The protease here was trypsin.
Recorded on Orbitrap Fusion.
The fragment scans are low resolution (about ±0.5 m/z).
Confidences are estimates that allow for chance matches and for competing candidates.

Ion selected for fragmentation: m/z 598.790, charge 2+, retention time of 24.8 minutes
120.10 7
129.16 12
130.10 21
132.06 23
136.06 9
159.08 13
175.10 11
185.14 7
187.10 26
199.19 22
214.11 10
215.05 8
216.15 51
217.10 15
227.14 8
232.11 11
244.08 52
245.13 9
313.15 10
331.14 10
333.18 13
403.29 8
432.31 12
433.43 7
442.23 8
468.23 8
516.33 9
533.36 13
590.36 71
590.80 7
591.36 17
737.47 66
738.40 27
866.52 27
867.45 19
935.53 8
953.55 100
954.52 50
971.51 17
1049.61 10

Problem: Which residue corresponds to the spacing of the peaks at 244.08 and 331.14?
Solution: With a residue mass of 87.03, serine (S) matches the gap of 87.06.

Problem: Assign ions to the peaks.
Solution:
- F immonium, 120.10
- W immonium, 159.08
- y(1), 175.10
- y(2)-H2O, 214.11
- a(2), 216.15
- b(2)-NH3, 227.14
- y(2), 232.11
- b(2), 244.08
- b(3)-H2O, 313.15
- b(3), 331.14
- y(3), 333.18
- y(4), 432.31
- b(4)-H2O, 442.23
- y(9)-H2O(2+), 468.23
- y(5)-NH3, 516.33
- y(5), 533.36
- y(6), 590.36
- y(7), 737.47
- y(7) 13C, 738.40
- y(8), 866.52
- y(8) 13C, 867.45
- y(9)-H2O, 935.53
- y(9), 953.55
- y(9) 13C, 954.52

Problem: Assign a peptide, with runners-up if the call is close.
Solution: GWSEFGTVTGR (confidence 99%)

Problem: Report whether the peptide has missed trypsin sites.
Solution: Count: 0.

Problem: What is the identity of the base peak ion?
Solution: Peak m/z 953.55 -> y(9): the last 9 residues (SEFGTVTGR), charge 1+.